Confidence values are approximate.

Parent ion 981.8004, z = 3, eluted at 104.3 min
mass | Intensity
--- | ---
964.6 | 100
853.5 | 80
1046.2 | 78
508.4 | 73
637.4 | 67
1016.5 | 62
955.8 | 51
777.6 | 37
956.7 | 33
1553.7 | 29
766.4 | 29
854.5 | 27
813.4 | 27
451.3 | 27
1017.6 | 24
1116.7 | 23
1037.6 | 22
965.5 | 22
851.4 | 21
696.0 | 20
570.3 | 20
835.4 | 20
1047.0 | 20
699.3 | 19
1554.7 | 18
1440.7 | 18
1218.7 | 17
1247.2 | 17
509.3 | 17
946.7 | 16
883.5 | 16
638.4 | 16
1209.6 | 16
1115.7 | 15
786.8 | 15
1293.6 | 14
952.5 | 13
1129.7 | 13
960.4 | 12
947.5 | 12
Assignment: [TMTpro]-C[Trioxidation]NENYTTDFIFNLYSEEGK[TMTpro]
Posterior probability: 0.85
Other possibilities: none found
Share of listed intensity explained: 83%; Bonds covered: 15 of 18; Protein: ATP-dependent 6-phosphofructokinase, muscle type (PFKM, P08237); Precursor neutral mass: 2942.379 Da; Residues the ladder does not order: C1-N2, Y5-T7
Ions assigned:
451.3 y1
508.4 y2
509.3 y2 isotope
570.3 b2
637.4 y3
638.4 y3 isotope
696.0 y9(2+)
699.3 b3
766.4 y4
777.6 b10(2+)
813.4 b4
835.4 y5-H2O
851.4 b11(2+)
853.5 y5
854.5 y5 isotope
883.5 y12(2+)
955.8 b13-H2O(2+)
964.6 b13(2+)
1016.5 y6
1017.6 y6 isotope
1046.2 b14(2+)
1129.7 y7
1209.6 b17-H2O(2+)
1218.7 b17(2+)
1247.2 b18(2+)
1293.6 b8
1440.7 b9
1553.7 b10
1554.7 b10 isotope

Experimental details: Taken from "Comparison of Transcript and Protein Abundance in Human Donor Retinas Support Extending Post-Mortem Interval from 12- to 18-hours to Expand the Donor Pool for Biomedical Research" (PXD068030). The sample was taken from Homo sapiens. The sample: material: retina (macular punch inferior to fovea); mixed in multiplex: post-mortem interval 12 h and 18 h, 7 donors; fraction: high pH fraction 26% acetonitrile. The proteins underwent trypsin digestion. Which instrument and fragmentation? Orbitrap Eclipse and CID. Fragment masses are of low resolution, good to about 0.5 m/z.